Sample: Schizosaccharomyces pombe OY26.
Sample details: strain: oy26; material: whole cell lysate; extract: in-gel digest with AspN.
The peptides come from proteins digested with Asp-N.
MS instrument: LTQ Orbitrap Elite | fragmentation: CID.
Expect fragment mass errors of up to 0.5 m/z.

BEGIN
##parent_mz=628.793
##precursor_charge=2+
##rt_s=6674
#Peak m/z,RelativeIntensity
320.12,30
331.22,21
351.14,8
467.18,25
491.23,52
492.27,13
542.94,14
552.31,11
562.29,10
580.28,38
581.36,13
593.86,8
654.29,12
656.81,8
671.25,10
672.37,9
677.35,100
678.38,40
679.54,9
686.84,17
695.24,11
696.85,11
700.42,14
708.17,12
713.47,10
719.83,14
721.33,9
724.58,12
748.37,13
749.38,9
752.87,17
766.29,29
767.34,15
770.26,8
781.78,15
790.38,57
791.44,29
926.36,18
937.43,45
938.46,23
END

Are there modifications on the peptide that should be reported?
Yes, it bears carbamidomethylation on C7.

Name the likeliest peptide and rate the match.
DGFFLWC[Carbamidomethyl]PSK
How sure: near certain, 99%

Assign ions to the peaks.
y3 331.22
y4 491.23
y5 677.35
y6 790.38
y7 937.43
y8(2+) 542.94
b3 320.12
b4 467.18
b5 580.28
b6 766.29
b7 926.36
b5-H2O 562.29
b6-H2O 748.37
a5 552.31
y4 M+1 492.27
b5 M+1 581.36
y5 M+1 678.38
b6 M+1 767.34
y6 M+1 791.44
y7 M+1 938.46

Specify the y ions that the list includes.
y3, y4, y5, y6, y7 and y8.